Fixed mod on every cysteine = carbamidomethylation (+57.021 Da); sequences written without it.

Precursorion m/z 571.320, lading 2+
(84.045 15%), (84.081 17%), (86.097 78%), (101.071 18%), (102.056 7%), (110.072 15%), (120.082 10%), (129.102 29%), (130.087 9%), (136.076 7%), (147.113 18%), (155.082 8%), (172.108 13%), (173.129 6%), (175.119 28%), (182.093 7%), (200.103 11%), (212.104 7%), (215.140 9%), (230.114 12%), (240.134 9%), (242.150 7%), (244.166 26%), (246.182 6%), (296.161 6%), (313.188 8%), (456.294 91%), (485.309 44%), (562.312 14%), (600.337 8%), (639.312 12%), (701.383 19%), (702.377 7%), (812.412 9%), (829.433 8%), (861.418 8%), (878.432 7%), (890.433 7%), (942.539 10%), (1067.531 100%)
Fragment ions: Q-NH3 immonium = 84.045, K-NH3 immonium = 84.081, L/I immonium = 86.097, a1 = 101.071, y1-H2O = 129.102, y1-NH3 = 130.087, y1 = 147.113, a2 = 172.108, b2-H2O = 182.093, b2 = 200.103, internal QT-H2O = 212.104, internal QT = 230.114, internal PAA = 240.134, internal LQ = 242.150, y2 = 246.182, b3-NH3 = 296.161, b3 = 313.188, y5 = 485.309, precursor-H2O 2+ = 562.312, y6 = 600.337, b6-H2O = 639.312, y7 = 701.383, y8-NH3 = 812.412, b9-H2O = 878.432
Putative peptide: QALQTDPAAVK [99%]
Calculated mass: 1140.6139 Da
Intensity explained: 52%
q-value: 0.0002
Protein match: Unconventional myosin-IXb (MYO9B, Q13459)
Species: Homo sapiens
Order not fixed by the main ion series: Q1-A2, P7-A9

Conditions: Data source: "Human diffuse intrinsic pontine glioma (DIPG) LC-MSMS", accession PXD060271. The sample was sourced from Homo sapiens. Conditions of this sample: material: cells; extract: anti-Flag immunoprecipitation. Digestion protease: trypsin. These are HCD spectra acquired on Q Exactive HF.